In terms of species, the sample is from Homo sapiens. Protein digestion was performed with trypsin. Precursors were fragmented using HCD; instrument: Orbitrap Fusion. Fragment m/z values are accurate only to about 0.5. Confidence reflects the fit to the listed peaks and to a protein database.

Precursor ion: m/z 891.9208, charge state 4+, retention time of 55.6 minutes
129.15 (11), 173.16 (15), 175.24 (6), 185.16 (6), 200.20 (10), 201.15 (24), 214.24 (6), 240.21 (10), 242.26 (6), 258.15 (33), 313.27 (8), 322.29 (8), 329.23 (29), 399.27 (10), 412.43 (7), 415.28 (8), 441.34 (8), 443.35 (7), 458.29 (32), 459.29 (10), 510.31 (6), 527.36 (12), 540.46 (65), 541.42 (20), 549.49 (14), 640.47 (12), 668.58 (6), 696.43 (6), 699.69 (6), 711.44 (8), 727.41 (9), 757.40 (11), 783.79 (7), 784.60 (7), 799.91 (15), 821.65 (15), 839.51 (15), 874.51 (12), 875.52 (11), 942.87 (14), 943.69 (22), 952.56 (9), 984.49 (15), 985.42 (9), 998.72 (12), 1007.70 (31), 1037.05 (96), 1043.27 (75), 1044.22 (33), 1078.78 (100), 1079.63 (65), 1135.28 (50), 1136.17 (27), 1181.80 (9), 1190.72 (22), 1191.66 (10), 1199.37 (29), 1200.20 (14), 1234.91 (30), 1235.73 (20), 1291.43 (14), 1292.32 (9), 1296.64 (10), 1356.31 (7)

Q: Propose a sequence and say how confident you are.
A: {"AEQEPTAEQLAQIAAENEEDEHSVNYKPPAQK": 0.99}

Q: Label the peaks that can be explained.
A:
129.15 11 y1-H2O
173.16 15 a2
175.24 6 unknown
185.16 6 unknown
200.20 10 unknown
201.15 24 b2
214.24 6 unknown
240.21 10 unknown
242.26 6 unknown
258.15 33 unknown
313.27 8 unknown
322.29 8 unknown
329.23 29 b3
399.27 10 unknown
412.43 7 unknown
415.28 8 unknown
441.34 8 unknown
443.35 7 y4
458.29 32 b4
459.29 10 b4 13C
510.31 6 unknown
527.36 12 a5
540.46 65 y5
541.42 20 y5 13C
549.49 14 b10++
640.47 12 unknown
668.58 6 y6
696.43 6 unknown
699.69 6 y12++
711.44 8 unknown
727.41 9 b7
757.40 11 unknown
783.79 7 unknown
784.60 7 unknown
799.91 15 y21+++
821.65 15 y14++
839.51 15 unknown
874.51 12 unknown
875.52 11 unknown
942.87 14 y16++
943.69 22 unknown
952.56 9 unknown
984.49 15 b9
985.42 9 b9 13C
998.72 12 unknown
1007.70 31 y17++
1037.05 96 unknown
1043.27 75 y18++
1044.22 33 unknown
1078.78 100 y19++
1079.63 65 unknown
1135.28 50 y20++
1136.17 27 unknown
1181.80 9 unknown
1190.72 22 unknown
1191.66 10 unknown
1199.37 29 y21++
1200.20 14 unknown
1234.91 30 y22++
1235.73 20 unknown
1291.43 14 y23++
1292.32 9 unknown
1296.64 10 b12
1356.31 7 unknown

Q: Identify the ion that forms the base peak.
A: m/z 1078.78 = y19++; the last 19 residues (AAENEEDEHSVNYKPPAQK), charge 2+.

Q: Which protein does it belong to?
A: Rho GDP-dissociation inhibitor 1 (ARHGDIA, P52565), residues 2 to 33.